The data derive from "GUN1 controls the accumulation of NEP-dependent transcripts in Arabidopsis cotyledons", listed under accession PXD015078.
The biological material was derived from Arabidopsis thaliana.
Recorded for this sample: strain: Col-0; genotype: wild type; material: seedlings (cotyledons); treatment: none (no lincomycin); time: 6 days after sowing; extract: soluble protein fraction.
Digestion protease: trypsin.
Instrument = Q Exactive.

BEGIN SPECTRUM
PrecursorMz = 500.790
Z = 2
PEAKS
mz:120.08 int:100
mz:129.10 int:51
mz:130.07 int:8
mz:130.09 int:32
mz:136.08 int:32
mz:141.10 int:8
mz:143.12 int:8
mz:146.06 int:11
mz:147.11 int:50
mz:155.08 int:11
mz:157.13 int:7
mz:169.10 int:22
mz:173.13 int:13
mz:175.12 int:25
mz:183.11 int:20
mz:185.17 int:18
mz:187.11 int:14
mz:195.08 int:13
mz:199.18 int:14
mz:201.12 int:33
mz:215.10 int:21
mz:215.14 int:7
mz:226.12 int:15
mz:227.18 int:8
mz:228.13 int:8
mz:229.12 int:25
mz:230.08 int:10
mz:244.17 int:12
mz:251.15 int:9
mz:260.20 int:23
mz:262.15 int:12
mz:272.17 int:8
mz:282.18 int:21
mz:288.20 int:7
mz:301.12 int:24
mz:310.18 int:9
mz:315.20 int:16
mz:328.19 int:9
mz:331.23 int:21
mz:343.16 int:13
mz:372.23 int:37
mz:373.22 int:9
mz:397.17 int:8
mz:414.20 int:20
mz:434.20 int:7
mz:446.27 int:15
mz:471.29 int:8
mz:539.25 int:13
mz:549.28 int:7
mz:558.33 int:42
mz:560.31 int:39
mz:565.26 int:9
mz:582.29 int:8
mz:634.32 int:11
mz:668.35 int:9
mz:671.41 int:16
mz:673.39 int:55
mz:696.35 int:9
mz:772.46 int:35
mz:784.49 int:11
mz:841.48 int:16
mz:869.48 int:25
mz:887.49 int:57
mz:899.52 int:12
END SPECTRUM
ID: IS[+27.9949]VLNDALK 90%
Modified residues: formylation on S2
Chemical formula: C44H77N11O15
Share of listed intensity explained: 43%
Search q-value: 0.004
Source protein: Small ribosomal subunit protein uS8z/uS8w (RPS15AA, P42798)
Organism: Arabidopsis thaliana
Matched peaks:
147.11	y1
260.20	y2
331.23	y3
446.27	y4
560.31	y5
673.39	y6
772.46	y7
887.49	y8
229.12	b2
328.19	b3
129.10	y1-H2O
130.09	y1-NH3
869.48	y8-H2O
310.18	b3-H2O
201.12	a2
301.12	int NDA
343.16	int LND
414.20	int LNDA